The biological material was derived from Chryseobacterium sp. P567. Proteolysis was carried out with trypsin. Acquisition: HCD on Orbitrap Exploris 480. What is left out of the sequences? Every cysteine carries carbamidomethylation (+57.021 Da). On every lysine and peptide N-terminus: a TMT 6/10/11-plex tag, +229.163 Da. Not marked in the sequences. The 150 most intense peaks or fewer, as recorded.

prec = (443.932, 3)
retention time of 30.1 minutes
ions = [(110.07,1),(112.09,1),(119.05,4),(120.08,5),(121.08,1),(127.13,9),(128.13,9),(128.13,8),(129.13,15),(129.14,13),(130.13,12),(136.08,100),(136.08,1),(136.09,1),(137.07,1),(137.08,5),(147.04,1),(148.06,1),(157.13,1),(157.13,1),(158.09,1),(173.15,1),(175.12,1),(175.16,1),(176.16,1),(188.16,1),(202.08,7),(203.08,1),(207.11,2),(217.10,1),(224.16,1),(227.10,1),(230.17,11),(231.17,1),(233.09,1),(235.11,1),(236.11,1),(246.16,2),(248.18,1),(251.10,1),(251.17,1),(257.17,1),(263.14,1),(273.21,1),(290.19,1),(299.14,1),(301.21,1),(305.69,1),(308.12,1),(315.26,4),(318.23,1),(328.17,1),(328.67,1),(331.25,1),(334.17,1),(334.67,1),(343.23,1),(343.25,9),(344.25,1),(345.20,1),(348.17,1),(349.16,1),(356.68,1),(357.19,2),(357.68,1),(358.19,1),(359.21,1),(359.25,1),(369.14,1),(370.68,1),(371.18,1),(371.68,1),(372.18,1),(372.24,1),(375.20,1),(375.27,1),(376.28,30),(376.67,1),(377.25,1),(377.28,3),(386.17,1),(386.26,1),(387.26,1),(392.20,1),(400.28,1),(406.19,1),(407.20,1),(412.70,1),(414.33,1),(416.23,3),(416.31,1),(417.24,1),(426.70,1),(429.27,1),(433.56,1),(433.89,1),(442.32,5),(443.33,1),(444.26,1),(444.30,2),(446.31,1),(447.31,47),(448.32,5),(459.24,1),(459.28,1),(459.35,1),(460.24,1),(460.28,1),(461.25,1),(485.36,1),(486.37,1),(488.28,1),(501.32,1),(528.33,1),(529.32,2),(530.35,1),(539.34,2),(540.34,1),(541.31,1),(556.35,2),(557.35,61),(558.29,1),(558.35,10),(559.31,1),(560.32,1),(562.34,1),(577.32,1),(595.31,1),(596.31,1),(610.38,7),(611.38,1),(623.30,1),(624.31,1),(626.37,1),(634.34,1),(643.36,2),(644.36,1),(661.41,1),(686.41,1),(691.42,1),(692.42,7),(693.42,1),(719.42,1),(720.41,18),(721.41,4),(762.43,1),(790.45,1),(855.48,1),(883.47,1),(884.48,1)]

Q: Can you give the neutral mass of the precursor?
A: From (m/z − 1.00728) × 3 we get 1328.774 Da.

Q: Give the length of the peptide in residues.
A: A total of 7 residues.

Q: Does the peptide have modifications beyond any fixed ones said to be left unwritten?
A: No reportable modification.

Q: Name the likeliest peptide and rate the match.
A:
* IVDYYAK (99%)

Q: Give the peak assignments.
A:
mz,ion
127.13,reporter ion
128.13,reporter ion
128.13,reporter ion
129.13,reporter ion
129.14,reporter ion
130.13,reporter ion
136.08,immonium Y
207.11,internal-YA-CO
224.16,y(2)++
230.17,intact tag
231.17,intact tag 13C
235.11,internal-YA
305.69,y(3)++
315.26,a(1)+
343.25,b(1)+
344.25,b(1)+ 13C
359.25,y(1)-NH3+
376.28,y(1)+
377.28,y(1)+ 13C
414.33,a(2)+
442.32,b(2)+
443.33,b(2)+ 13C
447.31,y(2)+
448.32,y(2)+ 13C
539.34,b(3)-H2O+
540.34,b(3)-H2O+ 13C
557.35,b(3)+
558.35,b(3)+ 13C
610.38,y(3)+
611.38,y(3)+ 13C
692.42,a(4)+
693.42,a(4)+ 13C
720.41,b(4)+
721.41,b(4)+ 13C
855.48,a(5)+
883.47,b(5)+
884.48,b(5)+ 13C

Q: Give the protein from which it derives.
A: GTP cyclohydrolase 1 (folE, A0A0N0IVD2, Chryseobacterium indologenes), residues 137 to 143 (not unique: other genes encoding it, 1).

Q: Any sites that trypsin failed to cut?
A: Zero missed sites.

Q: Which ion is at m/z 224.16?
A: You are looking at y(2)++ at m/z 224.16, which corresponds to the last 2 residues (AK), charge 2+.

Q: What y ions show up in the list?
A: y1, y2 and y3.